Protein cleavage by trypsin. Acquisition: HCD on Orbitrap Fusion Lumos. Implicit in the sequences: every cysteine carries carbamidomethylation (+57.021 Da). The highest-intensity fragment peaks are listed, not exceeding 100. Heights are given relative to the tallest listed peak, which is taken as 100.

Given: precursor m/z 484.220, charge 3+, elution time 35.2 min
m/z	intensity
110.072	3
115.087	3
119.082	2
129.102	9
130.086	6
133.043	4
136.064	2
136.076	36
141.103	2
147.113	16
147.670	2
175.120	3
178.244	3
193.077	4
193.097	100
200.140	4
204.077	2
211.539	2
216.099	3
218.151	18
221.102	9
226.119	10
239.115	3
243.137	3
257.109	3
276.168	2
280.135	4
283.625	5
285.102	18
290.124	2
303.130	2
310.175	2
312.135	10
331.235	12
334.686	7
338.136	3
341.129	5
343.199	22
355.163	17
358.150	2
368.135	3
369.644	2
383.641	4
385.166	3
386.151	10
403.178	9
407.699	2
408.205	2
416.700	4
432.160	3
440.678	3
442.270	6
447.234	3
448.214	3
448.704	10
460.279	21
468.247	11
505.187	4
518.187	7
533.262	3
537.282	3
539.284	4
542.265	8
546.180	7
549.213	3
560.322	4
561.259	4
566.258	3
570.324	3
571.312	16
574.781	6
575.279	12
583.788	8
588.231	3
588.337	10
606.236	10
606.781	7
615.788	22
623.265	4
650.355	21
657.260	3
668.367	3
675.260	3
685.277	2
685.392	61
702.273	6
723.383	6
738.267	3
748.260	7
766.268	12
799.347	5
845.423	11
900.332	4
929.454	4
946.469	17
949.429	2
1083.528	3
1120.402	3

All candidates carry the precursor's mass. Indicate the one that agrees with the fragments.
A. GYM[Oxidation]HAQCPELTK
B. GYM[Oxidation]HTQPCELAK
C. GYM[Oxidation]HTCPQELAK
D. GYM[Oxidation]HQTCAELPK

Select C (GYM[Oxidation]HTCPQELAK). Matched fragment ions of the b and y series: 6 for A, 12 for B, 17 for C and 6 for D.

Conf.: 0.99
Peak labels:
147.11 → y(1)
218.15 → y(2)
331.24 → y(3)
460.28 → y(4)
588.34 → y(5)
685.39 → y(6)
343.20 → y(6)^2+
845.42 → y(7)
946.47 → y(8)
1083.53 → y(9)
542.27 → y(9)^2+
615.79 → y(10)^2+
505.19 → b(4)
606.24 → b(5)
766.27 → b(6)
383.64 → b(6)^2+
432.16 → b(7)^2+
129.10 → y(1)-H2O
130.09 → y(1)-NH3
200.14 → y(2)-H2O
442.27 → y(4)-H2O
570.32 → y(5)-H2O
571.31 → y(5)-NH3
668.37 → y(6)-NH3
334.69 → y(6)-NH3^2+
929.45 → y(8)-NH3
533.26 → y(9)-H2O^2+
583.79 → y(10)-CH4SO^2+
606.78 → y(10)-H2O^2+
588.23 → b(5)-H2O
702.27 → b(6)-CH4SO
748.26 → b(6)-H2O
193.10 → a(2)
738.27 → a(6)
221.10 → int. HT-H2O
226.12 → int. PQ
239.12 → int. HT
243.14 → int. EL
257.11 → int. M[Oxidation]H-CO
285.10 → int. M[Oxidation]H
355.16 → int. PQE
386.15 → int. M[Oxidation]HT
468.25 → int. PQEL
539.28 → int. PQELA
546.18 → int. M[Oxidation]HTC
549.21 → int. YM[Oxidation]HT
110.07 → immonium H
133.04 → immonium C(cam)
136.08 → immonium Y